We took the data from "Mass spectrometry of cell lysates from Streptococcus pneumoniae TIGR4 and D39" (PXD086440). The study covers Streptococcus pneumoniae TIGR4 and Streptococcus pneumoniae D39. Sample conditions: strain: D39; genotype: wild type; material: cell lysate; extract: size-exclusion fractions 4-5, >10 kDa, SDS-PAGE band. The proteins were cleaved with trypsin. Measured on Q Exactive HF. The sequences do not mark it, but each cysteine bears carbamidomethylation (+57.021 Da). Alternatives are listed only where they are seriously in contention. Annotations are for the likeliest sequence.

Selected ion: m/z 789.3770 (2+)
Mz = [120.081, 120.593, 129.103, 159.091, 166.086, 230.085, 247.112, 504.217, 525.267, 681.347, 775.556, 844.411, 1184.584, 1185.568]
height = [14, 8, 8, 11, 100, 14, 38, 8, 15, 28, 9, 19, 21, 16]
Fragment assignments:
- y(5), 525.267
- y(7) +GV, 681.347
- y(8) +Y, 844.411
- y(11) +PGW, 1184.584
- b(2) +VM[Oxidation], 247.112
- y(1)-H2O, 129.103
- immonium F, 120.081
- immonium W, 159.091
Match: VM[Oxidation]FPGWYGVGSSFK [probable]
Chemical formula: C76H104N16O19S; Calculated mass: 1576.7384 Da; Share of listed intensity explained: 50%; Bonds covered: 5 of 13